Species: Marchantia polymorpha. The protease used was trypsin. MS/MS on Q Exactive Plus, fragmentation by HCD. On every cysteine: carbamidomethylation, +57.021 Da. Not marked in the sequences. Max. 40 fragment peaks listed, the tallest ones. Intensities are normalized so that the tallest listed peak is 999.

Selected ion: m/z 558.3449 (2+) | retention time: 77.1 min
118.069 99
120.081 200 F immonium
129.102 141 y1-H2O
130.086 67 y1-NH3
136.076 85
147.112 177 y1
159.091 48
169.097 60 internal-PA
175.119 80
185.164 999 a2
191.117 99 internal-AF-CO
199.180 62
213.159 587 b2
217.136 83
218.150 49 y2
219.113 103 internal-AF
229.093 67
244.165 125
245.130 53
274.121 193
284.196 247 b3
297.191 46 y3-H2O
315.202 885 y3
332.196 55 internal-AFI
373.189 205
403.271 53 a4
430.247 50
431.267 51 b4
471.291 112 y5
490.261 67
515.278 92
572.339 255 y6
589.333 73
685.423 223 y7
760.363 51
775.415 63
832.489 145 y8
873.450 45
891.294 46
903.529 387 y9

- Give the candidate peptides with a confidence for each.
  1. LVAFITGVPAK | confident, 99%

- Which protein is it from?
  Glycylpeptide N-tetradecanoyltransferase (AXG93_1774s1220, A0A176W3D7), residues 275 to 285.

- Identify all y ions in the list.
  y1, y2, y3, y5, y6, y7, y8 and y9.

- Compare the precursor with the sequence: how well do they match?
  Using the theoretical m/z of 558.3448, one obtains an error of +0.2 ppm.